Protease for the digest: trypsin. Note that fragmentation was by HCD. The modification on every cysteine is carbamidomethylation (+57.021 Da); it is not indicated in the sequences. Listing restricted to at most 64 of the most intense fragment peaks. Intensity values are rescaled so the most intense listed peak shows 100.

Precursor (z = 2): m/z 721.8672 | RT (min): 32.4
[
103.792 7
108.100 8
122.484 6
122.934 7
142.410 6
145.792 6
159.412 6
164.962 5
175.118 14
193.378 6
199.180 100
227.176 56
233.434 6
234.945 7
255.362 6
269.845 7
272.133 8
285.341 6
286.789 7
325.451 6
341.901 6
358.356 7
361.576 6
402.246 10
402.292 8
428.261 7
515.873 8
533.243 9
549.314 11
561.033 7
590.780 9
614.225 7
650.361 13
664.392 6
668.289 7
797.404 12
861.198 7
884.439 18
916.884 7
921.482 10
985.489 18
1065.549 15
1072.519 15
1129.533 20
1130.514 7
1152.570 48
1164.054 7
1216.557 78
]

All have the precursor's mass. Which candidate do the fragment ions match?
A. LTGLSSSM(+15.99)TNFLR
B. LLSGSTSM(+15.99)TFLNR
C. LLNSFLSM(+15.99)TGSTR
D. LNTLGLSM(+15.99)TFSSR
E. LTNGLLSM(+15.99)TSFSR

Candidate B: LLSGSTSM(+15.99)TFLNR. Matched b and y ion counts: 5 for A, 11 for B, 3 for C, 1 for D and 1 for E.

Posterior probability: 0.99
Labelled peaks:
175.118 → y1
402.246 → y3
549.314 → y4
650.361 → y5
797.404 → y6
884.439 → y7
985.489 → y8
1072.519 → y9
1129.533 → y10
1216.557 → y11
227.176 → b2
272.133 → y2-NH3
921.482 → y8-CH4SO
1152.570 → y11-CH4SO
199.180 → a2